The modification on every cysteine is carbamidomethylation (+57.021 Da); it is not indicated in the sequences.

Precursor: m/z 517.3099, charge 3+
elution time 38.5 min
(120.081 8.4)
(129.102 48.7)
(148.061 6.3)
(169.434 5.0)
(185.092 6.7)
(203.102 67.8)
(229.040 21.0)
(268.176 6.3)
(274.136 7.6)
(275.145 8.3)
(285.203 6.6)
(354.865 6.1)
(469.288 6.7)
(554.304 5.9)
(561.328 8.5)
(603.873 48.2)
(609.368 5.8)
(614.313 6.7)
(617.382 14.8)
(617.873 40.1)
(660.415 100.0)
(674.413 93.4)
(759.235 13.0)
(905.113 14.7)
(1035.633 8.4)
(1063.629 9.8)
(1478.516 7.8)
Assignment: KRPAVASARPSILPS (probable)
PTMs: none
Precursor error: -1.4 ppm
Explained intensity: 41%
Taxon: Homo sapiens
Neutral mass: 1548.908 Da
Order not shown by the fragments: K1-R2, P3-R9, P10-S11, P14-S15
Explained peaks:
(120.081 8.4) (none)
(129.102 48.7) (none)
(148.061 6.3) (none)
(169.434 5.0) (none)
(185.092 6.7) (y2-18)
(203.102 67.8) (y2)
(229.040 21.0) (none)
(268.176 6.3) (b2-17)
(274.136 7.6) (none)
(275.145 8.3) (none)
(285.203 6.6) (b2)
(354.865 6.1) (none)
(469.288 6.7) (b9(2+))
(554.304 5.9) (none)
(561.328 8.5) (b11(2+))
(603.873 48.2) (none)
(609.368 5.8) (none)
(614.313 6.7) (none)
(617.382 14.8) (none)
(617.873 40.1) (b12(2+))
(660.415 100.0) (none)
(674.413 93.4) (b13(2+))
(759.235 13.0) (none)
(905.113 14.7) (none)
(1035.633 8.4) (none)
(1063.629 9.8) (none)
(1478.516 7.8) (none)

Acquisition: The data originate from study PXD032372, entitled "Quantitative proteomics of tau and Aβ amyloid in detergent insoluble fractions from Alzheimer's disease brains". Derived from Homo sapiens. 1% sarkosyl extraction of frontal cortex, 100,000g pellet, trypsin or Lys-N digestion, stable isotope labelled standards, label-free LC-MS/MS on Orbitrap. The sample: material: frontal cortex; clinical group: Alzheimer's disease. The protein sample was treated with Lys-N for digestion. Instrument used: Orbitrap Eclipse. Fragmentation used: HCD.